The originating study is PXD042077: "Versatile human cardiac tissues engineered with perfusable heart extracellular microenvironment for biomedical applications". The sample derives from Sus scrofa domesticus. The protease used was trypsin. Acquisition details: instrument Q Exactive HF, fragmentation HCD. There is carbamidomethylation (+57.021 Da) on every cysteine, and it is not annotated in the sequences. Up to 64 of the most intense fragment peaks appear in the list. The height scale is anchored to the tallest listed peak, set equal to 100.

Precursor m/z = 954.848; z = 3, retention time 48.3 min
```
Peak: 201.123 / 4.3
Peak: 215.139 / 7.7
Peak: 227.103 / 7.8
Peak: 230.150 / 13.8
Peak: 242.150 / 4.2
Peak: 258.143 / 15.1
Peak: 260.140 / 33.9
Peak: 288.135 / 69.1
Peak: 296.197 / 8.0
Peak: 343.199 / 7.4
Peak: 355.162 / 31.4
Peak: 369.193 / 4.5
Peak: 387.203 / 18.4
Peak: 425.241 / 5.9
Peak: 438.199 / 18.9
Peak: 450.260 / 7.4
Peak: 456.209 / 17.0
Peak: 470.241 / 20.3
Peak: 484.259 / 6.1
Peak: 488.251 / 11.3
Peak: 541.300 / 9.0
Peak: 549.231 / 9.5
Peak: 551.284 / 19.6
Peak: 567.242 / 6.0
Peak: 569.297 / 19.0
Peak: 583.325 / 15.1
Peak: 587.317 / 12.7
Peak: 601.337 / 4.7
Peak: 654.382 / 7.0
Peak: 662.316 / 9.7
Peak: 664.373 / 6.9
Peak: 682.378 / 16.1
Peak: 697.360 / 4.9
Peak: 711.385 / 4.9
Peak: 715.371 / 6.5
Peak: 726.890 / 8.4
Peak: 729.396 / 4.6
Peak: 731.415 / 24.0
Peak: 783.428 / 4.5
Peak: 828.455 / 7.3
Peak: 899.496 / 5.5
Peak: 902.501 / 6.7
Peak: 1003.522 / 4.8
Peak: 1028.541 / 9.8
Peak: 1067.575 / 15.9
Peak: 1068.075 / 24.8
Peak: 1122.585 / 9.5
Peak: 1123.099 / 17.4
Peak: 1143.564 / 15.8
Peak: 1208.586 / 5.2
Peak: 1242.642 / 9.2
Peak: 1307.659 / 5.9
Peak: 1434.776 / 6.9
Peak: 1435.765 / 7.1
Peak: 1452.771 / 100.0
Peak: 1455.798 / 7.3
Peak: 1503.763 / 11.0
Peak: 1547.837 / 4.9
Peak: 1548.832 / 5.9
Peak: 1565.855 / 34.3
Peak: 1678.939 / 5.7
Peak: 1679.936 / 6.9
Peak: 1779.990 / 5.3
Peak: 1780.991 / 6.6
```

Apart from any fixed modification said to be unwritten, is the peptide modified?
The answer is no.

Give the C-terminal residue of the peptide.
Lysine (K).

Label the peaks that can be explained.
450.26	y4
587.32	y5
715.37	y6
828.46	y7
899.50	y8
1028.54	y9
1143.56	y10
1242.64	y11
1452.77	y13
726.89	y13^2+
1565.86	y14
783.43	y14^2+
1678.94	y15
1779.99	y16
1067.58	y19^2+
288.14	b2
387.20	b3
488.25	b4
601.34	b5
729.40	b6
230.15	y2-H2O
697.36	y6-H2O
1547.84	y14-H2O
1548.83	y14-NH3
1123.10	y20-NH3^2+
369.19	b3-H2O
470.24	b4-H2O
583.33	b5-H2O
711.39	b6-H2O
260.14	a2
201.12	int VT
215.14	int TL
227.10	int PE
242.15	int LQ
343.20	int TLQ
355.16	int QPE
425.24	int PLVD
456.21	int PEQT
569.30	int PEQTI
682.38	int PEQTIL
1068.08	y19^2+ isotope
1679.94	y15 isotope
1780.99	y16 isotope

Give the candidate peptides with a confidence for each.
TWVTLQPEQTILPLVDEALQHTTTK
Match confidence: 0.99